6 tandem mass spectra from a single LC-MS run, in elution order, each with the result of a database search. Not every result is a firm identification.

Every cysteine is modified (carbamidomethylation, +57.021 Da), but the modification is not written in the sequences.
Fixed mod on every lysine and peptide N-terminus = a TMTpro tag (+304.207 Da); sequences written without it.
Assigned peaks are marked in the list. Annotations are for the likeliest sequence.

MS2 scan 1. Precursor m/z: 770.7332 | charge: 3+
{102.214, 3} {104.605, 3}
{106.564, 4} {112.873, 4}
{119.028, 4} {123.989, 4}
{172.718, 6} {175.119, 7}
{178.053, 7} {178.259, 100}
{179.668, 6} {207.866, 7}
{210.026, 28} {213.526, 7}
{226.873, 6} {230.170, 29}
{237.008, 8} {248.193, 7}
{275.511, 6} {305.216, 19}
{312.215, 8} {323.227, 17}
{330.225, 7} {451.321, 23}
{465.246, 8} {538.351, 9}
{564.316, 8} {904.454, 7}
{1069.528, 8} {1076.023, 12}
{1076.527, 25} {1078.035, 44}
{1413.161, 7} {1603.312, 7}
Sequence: unknown

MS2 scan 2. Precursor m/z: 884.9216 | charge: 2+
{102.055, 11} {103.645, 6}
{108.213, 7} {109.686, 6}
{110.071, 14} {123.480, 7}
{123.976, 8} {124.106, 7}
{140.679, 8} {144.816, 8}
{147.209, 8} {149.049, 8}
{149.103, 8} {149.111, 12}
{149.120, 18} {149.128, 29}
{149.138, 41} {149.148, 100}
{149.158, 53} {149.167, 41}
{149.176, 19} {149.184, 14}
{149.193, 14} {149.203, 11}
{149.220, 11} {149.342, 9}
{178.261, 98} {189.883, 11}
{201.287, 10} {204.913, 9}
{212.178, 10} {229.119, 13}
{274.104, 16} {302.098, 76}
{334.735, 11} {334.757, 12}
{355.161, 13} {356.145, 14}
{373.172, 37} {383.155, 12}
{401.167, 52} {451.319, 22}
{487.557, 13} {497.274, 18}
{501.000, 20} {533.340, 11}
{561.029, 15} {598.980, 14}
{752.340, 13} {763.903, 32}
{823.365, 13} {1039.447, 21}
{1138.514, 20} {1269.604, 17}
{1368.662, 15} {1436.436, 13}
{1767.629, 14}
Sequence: unknown

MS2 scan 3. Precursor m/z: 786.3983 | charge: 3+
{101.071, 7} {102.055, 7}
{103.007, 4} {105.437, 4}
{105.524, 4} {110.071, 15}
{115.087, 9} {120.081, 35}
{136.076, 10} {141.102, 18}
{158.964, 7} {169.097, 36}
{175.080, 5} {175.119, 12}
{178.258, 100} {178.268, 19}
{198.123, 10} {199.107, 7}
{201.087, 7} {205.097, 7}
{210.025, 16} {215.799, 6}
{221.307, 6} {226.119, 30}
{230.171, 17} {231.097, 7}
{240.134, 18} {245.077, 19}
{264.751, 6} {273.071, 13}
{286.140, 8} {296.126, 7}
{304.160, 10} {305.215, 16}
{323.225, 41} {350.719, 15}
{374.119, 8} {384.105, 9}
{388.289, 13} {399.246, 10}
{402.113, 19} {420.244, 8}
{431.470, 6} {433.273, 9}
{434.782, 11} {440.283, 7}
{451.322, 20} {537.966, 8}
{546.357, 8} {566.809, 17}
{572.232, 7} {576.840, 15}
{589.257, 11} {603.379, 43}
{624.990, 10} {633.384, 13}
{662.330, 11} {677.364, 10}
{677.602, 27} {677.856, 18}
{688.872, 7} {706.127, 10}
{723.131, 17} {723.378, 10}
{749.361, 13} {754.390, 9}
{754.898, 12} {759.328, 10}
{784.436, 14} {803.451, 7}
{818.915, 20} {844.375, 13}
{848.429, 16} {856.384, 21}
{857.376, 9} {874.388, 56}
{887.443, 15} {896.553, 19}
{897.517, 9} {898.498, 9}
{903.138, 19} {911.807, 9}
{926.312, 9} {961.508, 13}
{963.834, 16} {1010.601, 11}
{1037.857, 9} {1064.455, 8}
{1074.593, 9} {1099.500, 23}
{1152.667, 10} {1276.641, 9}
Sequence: no confident match

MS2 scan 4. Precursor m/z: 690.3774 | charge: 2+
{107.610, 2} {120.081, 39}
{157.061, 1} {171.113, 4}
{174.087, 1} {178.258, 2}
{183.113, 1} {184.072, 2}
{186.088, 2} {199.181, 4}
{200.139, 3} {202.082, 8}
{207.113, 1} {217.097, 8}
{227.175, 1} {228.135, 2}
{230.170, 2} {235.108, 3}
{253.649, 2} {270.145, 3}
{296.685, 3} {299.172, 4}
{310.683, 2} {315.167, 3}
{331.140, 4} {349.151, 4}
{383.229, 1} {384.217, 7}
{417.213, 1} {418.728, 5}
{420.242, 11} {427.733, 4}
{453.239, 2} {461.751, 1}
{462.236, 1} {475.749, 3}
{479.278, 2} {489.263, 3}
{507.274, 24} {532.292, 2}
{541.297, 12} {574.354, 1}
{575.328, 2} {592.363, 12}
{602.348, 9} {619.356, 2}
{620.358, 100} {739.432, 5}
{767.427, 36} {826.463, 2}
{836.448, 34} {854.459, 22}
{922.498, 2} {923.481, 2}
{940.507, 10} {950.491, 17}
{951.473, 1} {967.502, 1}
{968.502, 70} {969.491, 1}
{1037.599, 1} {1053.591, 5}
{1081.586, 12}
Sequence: none found

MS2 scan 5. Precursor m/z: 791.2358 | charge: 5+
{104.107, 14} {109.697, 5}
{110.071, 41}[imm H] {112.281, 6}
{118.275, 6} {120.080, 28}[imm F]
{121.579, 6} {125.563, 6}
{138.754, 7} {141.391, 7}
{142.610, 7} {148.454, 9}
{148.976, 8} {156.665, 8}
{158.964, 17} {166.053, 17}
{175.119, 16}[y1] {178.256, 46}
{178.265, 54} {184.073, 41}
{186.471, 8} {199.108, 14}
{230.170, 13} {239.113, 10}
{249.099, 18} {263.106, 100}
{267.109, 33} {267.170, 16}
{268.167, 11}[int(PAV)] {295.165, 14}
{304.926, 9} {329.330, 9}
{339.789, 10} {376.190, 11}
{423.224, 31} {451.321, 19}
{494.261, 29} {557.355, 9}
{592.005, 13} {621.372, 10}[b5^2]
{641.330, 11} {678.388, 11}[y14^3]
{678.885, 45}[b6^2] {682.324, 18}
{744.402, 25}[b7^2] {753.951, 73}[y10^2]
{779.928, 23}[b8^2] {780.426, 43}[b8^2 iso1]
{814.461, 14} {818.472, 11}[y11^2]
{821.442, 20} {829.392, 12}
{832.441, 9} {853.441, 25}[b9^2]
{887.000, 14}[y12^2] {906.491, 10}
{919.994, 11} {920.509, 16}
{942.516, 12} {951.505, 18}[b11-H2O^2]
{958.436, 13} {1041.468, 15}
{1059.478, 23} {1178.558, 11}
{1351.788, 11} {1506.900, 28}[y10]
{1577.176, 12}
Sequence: FDKIEDMAM[Oxidation]LTFLHEPAVLYNLKER, 90%
Modified residues: oxidation on M9 | Calculated mass: 3951.1460 Da | Precursor mass error: -0.9 ppm

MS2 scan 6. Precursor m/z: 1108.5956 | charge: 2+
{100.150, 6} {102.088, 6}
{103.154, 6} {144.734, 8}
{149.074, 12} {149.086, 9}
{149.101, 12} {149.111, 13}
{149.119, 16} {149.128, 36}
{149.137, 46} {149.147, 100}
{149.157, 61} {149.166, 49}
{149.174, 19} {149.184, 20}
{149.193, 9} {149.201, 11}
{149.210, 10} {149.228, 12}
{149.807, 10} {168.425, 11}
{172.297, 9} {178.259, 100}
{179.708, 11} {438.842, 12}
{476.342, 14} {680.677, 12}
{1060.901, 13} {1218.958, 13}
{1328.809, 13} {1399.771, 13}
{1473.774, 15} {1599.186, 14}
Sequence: unknown

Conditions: The sample was obtained from Mus musculus. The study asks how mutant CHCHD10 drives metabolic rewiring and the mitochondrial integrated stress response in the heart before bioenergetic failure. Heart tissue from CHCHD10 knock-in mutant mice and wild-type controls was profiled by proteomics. Sample conditions: material: heart. Protein digestion was performed with trypsin. Spectra from Orbitrap Fusion Lumos, fragmentation method HCD.